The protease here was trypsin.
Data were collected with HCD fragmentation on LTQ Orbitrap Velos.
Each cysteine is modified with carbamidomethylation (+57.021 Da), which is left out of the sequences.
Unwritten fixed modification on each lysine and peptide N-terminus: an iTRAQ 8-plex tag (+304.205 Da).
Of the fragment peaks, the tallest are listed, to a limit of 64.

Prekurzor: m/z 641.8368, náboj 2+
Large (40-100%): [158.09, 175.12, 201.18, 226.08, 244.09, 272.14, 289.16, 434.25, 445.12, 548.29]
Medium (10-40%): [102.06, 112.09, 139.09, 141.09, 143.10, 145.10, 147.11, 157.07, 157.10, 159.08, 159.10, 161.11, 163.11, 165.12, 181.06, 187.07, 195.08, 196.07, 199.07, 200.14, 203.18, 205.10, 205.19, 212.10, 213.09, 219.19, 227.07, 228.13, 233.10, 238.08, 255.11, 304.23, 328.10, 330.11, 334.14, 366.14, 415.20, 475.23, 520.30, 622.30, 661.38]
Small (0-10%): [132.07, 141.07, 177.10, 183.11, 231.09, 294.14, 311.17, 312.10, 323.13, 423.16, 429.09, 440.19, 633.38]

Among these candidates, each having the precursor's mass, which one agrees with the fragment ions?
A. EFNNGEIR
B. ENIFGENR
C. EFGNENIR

The answer is B. How many b and y ions does each candidate match? 2 for A, 7 for B and 2 for C.

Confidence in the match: 99%
Ion assignments:
- y1, 175.12
- b2, 548.29
- y2-NH3, 272.14
- y2, 289.16
- b1, 434.25
- y1-NH3, 158.09
- imm(E), 102.06
- imm(R-NH3), 112.09
- y4, 475.23
- y5, 622.30
- a2, 520.30
- b3, 661.38
- int. FGE, 334.14
- a3, 633.38